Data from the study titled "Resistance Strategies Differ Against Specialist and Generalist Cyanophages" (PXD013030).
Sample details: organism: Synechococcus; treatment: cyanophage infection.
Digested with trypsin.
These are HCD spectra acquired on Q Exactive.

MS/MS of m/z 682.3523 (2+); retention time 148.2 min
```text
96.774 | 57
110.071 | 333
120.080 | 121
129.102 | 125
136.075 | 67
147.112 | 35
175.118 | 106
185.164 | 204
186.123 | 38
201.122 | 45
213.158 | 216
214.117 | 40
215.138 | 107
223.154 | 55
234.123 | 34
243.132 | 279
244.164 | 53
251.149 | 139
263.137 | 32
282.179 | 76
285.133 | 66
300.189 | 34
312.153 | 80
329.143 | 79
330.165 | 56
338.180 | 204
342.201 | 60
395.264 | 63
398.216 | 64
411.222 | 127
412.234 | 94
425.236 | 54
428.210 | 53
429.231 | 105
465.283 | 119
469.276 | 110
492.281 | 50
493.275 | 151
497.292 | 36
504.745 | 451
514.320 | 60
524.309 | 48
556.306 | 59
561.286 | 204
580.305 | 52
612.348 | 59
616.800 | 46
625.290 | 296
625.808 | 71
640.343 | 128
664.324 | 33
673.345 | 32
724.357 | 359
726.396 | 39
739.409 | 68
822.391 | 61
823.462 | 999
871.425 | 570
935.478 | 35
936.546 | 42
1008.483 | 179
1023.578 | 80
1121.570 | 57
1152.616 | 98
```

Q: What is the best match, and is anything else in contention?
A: LELHFIGSEYR
Est. probability: 99%

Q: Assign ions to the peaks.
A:
immonium H	110.071
immonium F	120.080
immonium Y	136.075
y1	175.118
a2	215.138
LH-CO internal	223.154
b2	243.132
LH internal	251.149
HF internal	285.133
y2	338.180
LHF internal	398.216
b4	493.275
y8++	504.745
y9++	561.286
a5	612.348
y10-H2O++	616.800
y10++	625.808
b5	640.343
precursor-H2O++	673.345
y6	724.357
y7	871.425
y8	1008.483
y9	1121.570

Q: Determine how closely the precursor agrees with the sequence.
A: A theoretical m/z of 682.3539 puts the error at -2.3 ppm.

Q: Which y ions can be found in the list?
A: y1, y2, y6, y7, y8, y9 and y10.